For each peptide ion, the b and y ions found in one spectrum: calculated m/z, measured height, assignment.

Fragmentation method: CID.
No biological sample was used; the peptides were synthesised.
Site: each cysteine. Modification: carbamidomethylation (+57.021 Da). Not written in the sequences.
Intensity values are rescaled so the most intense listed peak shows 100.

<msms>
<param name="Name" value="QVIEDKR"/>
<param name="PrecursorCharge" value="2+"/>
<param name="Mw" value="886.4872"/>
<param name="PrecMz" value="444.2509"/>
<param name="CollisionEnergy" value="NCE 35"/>
<mass_to_charge>175.119 228.134 274.145 303.214 341.218 357.195 380.222 418.241 470.261 585.288 660.367 713.383 759.436</mass_to_charge>
<height>33 100 3 1 2 57 3 3 3 3 2 15 3</height>
<ann>"y1" "b2" "y4(2+)" "y2" "b3" "b6(2+)" "y6(2+)" "y3" "b4" "b5" "y5" "b6" "y6"</ann>
</msms>

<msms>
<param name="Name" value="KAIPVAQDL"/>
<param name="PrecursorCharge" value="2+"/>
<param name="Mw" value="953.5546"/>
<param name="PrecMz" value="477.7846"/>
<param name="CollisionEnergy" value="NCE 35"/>
<mass_to_charge>200.139 247.129 255.176 290.694 313.223 354.724 375.187 410.276 412.237 446.225 509.345 545.293 580.382 642.346 708.440 755.430 823.467 826.467</mass_to_charge>
<height>3 12 1 1 73 7 7 2 31 18 18 2 10 100 21 2 14 1</height>
<ann>"b2" "y2" "b5(2+)" "b6(2+)" "b3" "b7(2+)" "y3" "b4" "b8(2+)" "y4" "b5" "y5" "b6" "y6" "b7" "y7" "b8" "y8"</ann>
</msms>

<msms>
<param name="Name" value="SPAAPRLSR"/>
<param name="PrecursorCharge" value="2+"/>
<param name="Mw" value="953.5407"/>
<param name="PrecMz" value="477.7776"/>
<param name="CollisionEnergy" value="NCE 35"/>
<mass_to_charge>175.119 185.092 256.129 262.151 266.172 314.698 327.166 347.206 350.217 375.235 385.735 390.722 424.219 434.262 531.336 580.320 628.389 693.404 699.426 770.463 780.436 867.516</mass_to_charge>
<height>44 34 100 12 1 38 45 2 57 24 70 10 3 77 3 15 64 11 29 18 77 1</height>
<ann>"y1" "b2" "b3" "y2" "y4(2+)" "y5(2+)" "b4" "b7(2+)" "y6(2+)" "y3" "y7(2+)" "b8(2+)" "b5" "y8(2+)" "y4" "b6" "y5" "b7" "y6" "y7" "b8" "y8"</ann>
</msms>

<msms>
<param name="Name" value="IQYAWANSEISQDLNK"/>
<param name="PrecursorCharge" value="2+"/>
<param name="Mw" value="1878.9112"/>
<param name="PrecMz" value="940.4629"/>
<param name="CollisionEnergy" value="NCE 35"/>
<mass_to_charge>261.156 374.240 405.213 476.250 489.267 517.262 574.283 617.325 662.330 702.841 704.357 733.367 738.360 817.441 819.892 847.410 883.921 946.484 1033.516 1063.484 1147.559 1176.568 1218.596 1263.600 1391.659 1404.675 1475.713 1506.686 1619.770 1638.776 1733.813</mass_to_charge>
<height>1 7 15 13 22 1 1 16 20 4 99 21 1 35 38 10 6 8 40 13 75 39 100 6 11 65 29 7 8 35 4</height>
<ann>"y2" "y3" "b3" "b4" "y4" "y9(2+)" "y10(2+)" "y5" "b5" "y12(2+)" "y6" "b6" "y13(2+)" "y7" "y14(2+)" "b7" "y15(2+)" "y8" "y9" "b9" "y10" "b10" "y11" "b11" "b12" "y12" "y13" "b13" "b14" "y14" "b15"</ann>
</msms>